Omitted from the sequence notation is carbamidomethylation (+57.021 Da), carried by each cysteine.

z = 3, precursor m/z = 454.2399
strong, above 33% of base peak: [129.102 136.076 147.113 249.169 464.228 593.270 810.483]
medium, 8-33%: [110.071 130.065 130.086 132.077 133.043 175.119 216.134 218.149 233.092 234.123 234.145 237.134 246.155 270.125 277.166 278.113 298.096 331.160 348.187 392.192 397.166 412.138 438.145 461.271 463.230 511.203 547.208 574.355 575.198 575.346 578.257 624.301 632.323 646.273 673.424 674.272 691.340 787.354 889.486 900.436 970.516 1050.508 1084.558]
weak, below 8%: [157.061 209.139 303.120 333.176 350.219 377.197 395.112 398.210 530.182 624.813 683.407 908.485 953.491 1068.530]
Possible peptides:
  IYNCHVLLNSK	0.99
Modifications: only the fixed ones | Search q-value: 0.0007 | Observed mass: 1359.698 Da | Stretches of unproven order: I1-Y2
Interpreted peaks: y1 = 147.113; y2 = 234.145; y3 = 348.187; y4 = 461.271; y5 = 574.355; y6 = 673.424; y7 = 810.483; y8 = 970.516; y9 = 1084.558; b6 = 787.354; b7 = 900.436; y1-H2O = 129.102; y1-NH3 = 130.086; y2-H2O = 216.134; y3-NH3 = 331.160; y8-NH3 = 953.491; internal HV-CO = 209.139; internal HV = 237.134; internal YN = 278.113; internal CH = 298.096; internal HVL = 350.219; internal CHV = 397.166; internal NCH = 412.138; internal YNC = 438.145; internal YNCH = 575.198; imm(H) = 110.071; imm(C(cam)) = 133.043; imm(Y) = 136.076

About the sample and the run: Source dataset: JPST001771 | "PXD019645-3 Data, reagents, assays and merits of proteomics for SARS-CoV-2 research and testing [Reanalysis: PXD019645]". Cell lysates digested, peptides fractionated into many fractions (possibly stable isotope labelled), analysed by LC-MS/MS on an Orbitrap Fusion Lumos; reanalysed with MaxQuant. Sample conditions: material: cells. Proteolysis: trypsin. Spectrometer: Orbitrap Fusion Lumos.